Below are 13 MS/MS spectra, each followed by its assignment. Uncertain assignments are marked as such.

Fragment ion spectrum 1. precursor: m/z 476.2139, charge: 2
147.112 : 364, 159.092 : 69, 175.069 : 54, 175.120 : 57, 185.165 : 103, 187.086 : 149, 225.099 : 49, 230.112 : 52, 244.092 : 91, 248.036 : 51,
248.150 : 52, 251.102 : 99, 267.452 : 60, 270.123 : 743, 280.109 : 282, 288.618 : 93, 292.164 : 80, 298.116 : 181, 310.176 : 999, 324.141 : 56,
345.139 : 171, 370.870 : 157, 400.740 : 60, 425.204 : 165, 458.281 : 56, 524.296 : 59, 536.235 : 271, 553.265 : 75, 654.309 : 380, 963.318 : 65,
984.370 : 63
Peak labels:
* 147.11 = y1 +K
* 310.18 = y2 +Y
* 425.20 = y3 +D
* 553.27 = y4 +Q
* 654.31 = y5 +T
* 298.12 = b2 +[-17.0265]-QW
* 292.16 = y2-H2O
* 536.24 = y4-NH3
* 280.11 = b2-H2O
* 270.12 = a2
* 230.11 = int. TQ
* 244.09 = int. QD
* 345.14 = int. TQD
* 159.09 = W immonium
Call: [-17.0265]-QWTQDYK, firm
Modified residues: cyclisation to pyroglutamate on the N-terminus; Precursor error: -0.2 ppm; Backbone bonds with an ion: 5 of 6

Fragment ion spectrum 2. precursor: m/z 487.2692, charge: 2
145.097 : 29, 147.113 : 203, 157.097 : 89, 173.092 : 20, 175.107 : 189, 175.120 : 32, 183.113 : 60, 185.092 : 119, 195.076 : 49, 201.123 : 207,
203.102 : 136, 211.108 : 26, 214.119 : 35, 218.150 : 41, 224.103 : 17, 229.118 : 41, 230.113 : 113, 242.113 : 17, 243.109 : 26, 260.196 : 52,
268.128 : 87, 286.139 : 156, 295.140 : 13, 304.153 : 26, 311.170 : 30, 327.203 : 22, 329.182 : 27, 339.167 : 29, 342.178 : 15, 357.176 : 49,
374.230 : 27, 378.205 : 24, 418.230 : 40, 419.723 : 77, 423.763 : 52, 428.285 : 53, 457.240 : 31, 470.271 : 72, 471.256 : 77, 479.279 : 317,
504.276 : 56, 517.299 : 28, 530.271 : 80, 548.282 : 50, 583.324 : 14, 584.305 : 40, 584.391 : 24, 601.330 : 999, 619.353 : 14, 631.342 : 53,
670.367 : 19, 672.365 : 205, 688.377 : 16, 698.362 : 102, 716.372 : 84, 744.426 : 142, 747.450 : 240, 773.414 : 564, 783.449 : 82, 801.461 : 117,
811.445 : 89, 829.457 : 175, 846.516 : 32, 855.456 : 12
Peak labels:
* 147.11 = y1 +K
* 218.15 = y2 +A
* 418.23 = y4 +AE
* 517.30 = y5 +V
* 631.34 = y6 +N
* 744.43 = y7 +I
* 230.11 = b2 +TQ
* 457.24 = b4 +IN
* 201.12 = y2-NH3
* 329.18 = y3-H2O
* 855.46 = y8-NH3
Call: TQINVAEAK, firm
Modified residues: none; Precursor error: -0.2 ppm; Backbone bonds with an ion: 6 of 8

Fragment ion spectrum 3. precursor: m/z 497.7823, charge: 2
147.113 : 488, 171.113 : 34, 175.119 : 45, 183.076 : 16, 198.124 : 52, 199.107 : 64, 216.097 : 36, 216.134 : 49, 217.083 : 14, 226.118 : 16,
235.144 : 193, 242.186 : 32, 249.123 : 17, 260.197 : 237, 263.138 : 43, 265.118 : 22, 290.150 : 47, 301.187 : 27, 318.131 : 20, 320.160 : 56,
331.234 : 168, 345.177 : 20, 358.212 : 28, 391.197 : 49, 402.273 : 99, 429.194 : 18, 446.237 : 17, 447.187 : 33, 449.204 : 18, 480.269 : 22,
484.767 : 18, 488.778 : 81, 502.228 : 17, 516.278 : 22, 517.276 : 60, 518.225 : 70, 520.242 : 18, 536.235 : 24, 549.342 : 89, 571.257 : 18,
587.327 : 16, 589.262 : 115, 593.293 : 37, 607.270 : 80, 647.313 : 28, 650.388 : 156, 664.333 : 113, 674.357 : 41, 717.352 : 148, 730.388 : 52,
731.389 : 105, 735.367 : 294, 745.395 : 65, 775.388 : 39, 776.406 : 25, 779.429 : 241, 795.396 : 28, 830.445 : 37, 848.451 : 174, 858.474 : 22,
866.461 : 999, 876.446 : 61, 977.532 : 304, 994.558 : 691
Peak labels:
* 147.11 = y1 +K
* 260.20 = y2 +L
* 331.23 = y3 +A
* 402.27 = y4 +A
* 549.34 = y5 +F
* 650.39 = y6 +T
* 779.43 = y7 +E
* 866.46 = y8 +S
* 216.13 = b2 +KS
* 345.18 = b3 +E
* 593.29 = b5 +TF
* 664.33 = b6 +A
* 735.37 = b7 +A
* 848.45 = b8 +L
* 242.19 = y2-H2O
* 198.12 = b2-H2O
* 199.11 = b2-NH3
* 429.19 = b4-NH3
* 717.35 = b7-H2O
* 830.45 = b8-H2O
* 488.78 = parent-H2O^2
* 994.56 = parent
* 217.08 = int. SE
* 249.12 = int. TF
* 290.15 = int. FAA
* 318.13 = int. SET
* 320.16 = int. TFA
* 391.20 = int. TFAA
* 449.20 = int. ETFA
Call: KSETFAALK, firm
Modified residues: none; Precursor error: +0.6 ppm; Backbone bonds with an ion: 8 of 8

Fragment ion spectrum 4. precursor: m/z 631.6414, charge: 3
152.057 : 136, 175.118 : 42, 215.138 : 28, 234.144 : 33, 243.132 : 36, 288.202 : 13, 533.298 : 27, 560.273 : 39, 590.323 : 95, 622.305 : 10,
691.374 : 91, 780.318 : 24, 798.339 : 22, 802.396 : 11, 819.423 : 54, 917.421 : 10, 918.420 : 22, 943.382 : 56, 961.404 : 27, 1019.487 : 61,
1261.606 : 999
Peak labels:
* 175.12 = y1 +R
* 533.30 = y5
* 590.32 = y6 +G
* 691.37 = y7 +T
* 819.42 = y8 +Q
* 798.34 = b8
* 961.40 = b9 +Y
* 802.40 = y8-NH3
* 780.32 = b8-H2O
* 943.38 = b9-H2O
Call: EAAHQSSSYLQTGGTLSR, good
Modified residues: none; Precursor error: -0.0 ppm; Backbone bonds with an ion: 7 of 17

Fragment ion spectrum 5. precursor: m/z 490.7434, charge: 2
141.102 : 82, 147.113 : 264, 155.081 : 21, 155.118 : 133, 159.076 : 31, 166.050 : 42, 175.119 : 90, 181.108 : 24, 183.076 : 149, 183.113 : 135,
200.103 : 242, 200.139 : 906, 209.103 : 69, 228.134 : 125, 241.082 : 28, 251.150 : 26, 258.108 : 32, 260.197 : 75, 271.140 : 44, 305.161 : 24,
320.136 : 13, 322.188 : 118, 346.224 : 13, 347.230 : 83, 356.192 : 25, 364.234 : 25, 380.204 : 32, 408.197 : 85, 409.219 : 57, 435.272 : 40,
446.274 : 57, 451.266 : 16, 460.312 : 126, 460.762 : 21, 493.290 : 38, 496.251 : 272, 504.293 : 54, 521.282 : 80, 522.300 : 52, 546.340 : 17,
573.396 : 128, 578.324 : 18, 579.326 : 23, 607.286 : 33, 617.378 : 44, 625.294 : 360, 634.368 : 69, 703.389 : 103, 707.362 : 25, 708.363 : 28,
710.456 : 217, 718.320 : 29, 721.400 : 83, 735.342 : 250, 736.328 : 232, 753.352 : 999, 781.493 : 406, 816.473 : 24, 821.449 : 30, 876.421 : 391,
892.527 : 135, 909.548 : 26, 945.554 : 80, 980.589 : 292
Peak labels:
* 175.12 = y1 +R
* 322.19 = y2 +F
* 409.22 = y3 +S
* 496.25 = y4 +S
* 625.29 = y5 +E
* 753.35 = y6 +Q
* 228.13 = b2 +NI
* 356.19 = b3 +Q
* 305.16 = y2-NH3
* 607.29 = y5-H2O
* 735.34 = y6-H2O
* 736.33 = y6-NH3
* 200.14 = a2
* 258.11 = int. QE
Call: NIQESSFR, firm
Modified residues: none; Precursor error: -0.1 ppm; Backbone bonds with an ion: 6 of 7

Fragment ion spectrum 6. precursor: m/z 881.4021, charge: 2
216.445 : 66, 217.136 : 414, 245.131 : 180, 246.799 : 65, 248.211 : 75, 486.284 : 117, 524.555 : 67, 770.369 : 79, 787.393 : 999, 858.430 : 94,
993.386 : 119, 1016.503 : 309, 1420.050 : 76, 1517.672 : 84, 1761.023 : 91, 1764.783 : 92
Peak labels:
* 787.39 = y8
* 858.43 = y9 +A
* 1016.50 = y11 +GT
* 1517.67 = y16
* 245.13 = b2 +ML
* 770.37 = y8-NH3
* 217.14 = a2
Call: MLAGDEEGTAPAGTNAEK, tentative

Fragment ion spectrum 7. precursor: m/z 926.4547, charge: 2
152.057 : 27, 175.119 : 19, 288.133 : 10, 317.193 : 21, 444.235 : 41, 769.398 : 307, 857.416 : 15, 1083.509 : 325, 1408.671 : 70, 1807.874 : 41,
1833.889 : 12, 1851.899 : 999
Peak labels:
* 175.12 = y1 +R
* 317.19 = y3 +AA
* 857.42 = y7
* 1083.51 = y9 +PE
* 1408.67 = y12 +PLD
* 288.13 = b2 +TW
* 444.24 = b3 +R
* 769.40 = b6 +PLD
* 1851.90 = parent
Call: TWRPLDPEFYTEAAR, good
Modified residues: none; Precursor error: -0.2 ppm; Backbone bonds with an ion: 6 of 14

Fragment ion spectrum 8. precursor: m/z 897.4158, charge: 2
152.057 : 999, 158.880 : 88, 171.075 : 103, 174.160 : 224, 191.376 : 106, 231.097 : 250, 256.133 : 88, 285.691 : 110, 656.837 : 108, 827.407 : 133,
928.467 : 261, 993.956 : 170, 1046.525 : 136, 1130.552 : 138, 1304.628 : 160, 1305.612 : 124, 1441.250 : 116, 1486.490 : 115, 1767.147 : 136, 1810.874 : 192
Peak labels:
* 827.41 = y7
* 928.47 = y8 +T
* 1130.55 = y10 +TT
* 1304.63 = y12 +SS
* 231.10 = b2 +TE
Call: TESTASSTTTPSFMFAK, good
Modified residues: none; Precursor error: -1.0 ppm; Backbone bonds with an ion: 5 of 16

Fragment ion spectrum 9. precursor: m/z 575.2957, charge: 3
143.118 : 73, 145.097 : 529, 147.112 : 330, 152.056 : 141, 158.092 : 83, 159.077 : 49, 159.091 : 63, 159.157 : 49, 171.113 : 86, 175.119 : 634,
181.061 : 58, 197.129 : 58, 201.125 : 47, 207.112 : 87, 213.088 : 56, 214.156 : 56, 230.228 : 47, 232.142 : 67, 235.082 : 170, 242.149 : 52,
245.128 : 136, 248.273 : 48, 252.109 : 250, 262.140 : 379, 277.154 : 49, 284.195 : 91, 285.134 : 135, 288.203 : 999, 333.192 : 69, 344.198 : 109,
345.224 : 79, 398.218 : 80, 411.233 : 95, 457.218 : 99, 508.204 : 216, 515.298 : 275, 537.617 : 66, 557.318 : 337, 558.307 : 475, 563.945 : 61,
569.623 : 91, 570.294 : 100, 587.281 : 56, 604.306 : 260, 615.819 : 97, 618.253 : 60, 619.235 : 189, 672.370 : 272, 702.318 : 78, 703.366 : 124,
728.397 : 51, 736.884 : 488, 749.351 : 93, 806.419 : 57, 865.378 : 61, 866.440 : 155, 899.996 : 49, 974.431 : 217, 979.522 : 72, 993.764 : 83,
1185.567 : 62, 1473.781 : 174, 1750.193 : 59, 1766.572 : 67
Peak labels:
* 175.12 = y1 +R
* 288.20 = y2 +L
* 615.82 = y10^2
* 672.37 = y11^2 +L
* 736.88 = y12^2 +E
* 252.11 = b2 +NH
* 158.09 = y1-NH3
* 235.08 = b2-NH3
* 569.62 = parent-NH3^3
Call: NHELNLESIDRDLR, good
Modified residues: none; Precursor error: +0.2 ppm; Backbone bonds with an ion: 5 of 13

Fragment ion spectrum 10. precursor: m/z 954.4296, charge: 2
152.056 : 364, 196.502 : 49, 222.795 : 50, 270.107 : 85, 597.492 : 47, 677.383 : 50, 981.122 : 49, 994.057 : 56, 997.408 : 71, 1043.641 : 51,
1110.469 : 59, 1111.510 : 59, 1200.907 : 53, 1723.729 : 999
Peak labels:
* 997.41 = y8
* 1723.73 = y15
* 270.11 = int. PGD
Call: LAPGDTENLEEDENYAK, tentative

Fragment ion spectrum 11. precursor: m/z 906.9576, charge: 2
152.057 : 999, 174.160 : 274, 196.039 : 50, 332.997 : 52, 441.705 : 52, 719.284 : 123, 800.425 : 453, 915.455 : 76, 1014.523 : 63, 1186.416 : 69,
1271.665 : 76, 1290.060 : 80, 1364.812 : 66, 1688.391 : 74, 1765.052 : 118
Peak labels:
* 800.43 = y8
* 915.46 = y9 +D
* 1014.52 = y10 +V
* 1271.67 = y13 +SGI
Call: GLGANESGIVDPVSGGEVR, tentative

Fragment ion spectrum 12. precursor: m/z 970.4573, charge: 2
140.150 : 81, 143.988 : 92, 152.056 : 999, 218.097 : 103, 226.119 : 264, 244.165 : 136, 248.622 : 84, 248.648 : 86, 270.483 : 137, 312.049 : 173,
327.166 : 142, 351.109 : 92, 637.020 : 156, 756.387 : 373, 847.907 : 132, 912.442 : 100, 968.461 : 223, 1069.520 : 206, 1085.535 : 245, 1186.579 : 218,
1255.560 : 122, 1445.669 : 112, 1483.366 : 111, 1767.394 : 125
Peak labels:
* 244.17 = y2 +PK
* 756.39 = y7
* 968.46 = y9 +PD
* 1255.56 = y12 +ADT
* 847.91 = y16^2
* 1069.52 = b10
* 218.10 = a2
* 327.17 = int. PQT
Call: NMPQTLADTPDPVNSDPK, good
Modified residues: none; Precursor error: +0.4 ppm; Backbone bonds with an ion: 6 of 17

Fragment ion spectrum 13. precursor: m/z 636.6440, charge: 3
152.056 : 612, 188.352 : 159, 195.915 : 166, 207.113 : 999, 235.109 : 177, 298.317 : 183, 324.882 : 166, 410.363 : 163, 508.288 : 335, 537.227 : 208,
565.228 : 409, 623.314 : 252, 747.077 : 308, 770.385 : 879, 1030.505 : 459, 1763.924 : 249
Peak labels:
* 508.29 = y4
* 623.31 = y5 +D
* 770.39 = y6 +F
* 1030.51 = y8 +PY
* 235.11 = b2 +SF
* 207.11 = a2
Call: SFITTDVNPYFDSFVR, good
Modified residues: none; Precursor error: +0.0 ppm; Backbone bonds with an ion: 5 of 15

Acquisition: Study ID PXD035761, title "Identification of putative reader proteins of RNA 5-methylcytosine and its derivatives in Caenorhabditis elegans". The sample analysed here came from Caenorhabditis elegans. Enzyme used for proteolysis: trypsin. Source instrument: Q Exactive. The software merged each recognised isotope cluster into one peak at charge 1.